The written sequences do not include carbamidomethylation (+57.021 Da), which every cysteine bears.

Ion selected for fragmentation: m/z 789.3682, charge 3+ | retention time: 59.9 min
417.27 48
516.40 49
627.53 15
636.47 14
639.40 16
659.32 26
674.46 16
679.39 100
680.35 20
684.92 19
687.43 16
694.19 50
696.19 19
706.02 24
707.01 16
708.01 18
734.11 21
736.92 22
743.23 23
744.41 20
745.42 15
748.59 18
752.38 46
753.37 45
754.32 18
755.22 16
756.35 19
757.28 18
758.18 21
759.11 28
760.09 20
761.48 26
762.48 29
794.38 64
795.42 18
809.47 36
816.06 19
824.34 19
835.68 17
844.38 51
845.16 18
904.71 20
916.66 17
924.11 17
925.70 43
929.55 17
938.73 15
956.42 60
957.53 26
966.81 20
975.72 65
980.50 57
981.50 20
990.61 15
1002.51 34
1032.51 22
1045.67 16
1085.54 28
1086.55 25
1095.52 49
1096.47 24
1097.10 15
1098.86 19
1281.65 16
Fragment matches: y(3) (417.27), y(4) (516.40), b(12)-H2O++ (627.53), b(12)++ (636.47), b(6) (639.40), y(5) (679.39), y(5) isotope (680.35), b(13)-H2O++ (684.92), b(13)++ (694.19), y(11)++ (706.02), b(7) (752.38), y(6) (794.38), y(6) isotope (795.42), b(8) (809.47), b(15)++ (844.38), b(16)++ (925.70), b(9) (956.42), b(9) isotope (957.53), b(17)++ (975.72), y(7) (980.50), y(7) isotope (981.50), b(10) (1085.54), y(8) (1095.52), y(10) (1281.65)
Candidates, best first: {"AVTTHELGFEGEDWDYVLER": 0.99}
PTMs: none; Elemental formula: C106H152N26O36; Theoretical neutral mass: 2365.0863 Da; Mass error: -1.5 ppm; Bonds covered: 11 of 19

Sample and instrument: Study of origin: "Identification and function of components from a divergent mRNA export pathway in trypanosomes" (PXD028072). The sample originates from Trypanosoma cruzi Dm28c. Sample conditions: strain: Dm28c; genotype: wild type. The proteins underwent trypsin digestion. Source instrument: LTQ Orbitrap XL ETD. MS2 resolution: low (0.5 m/z tolerance).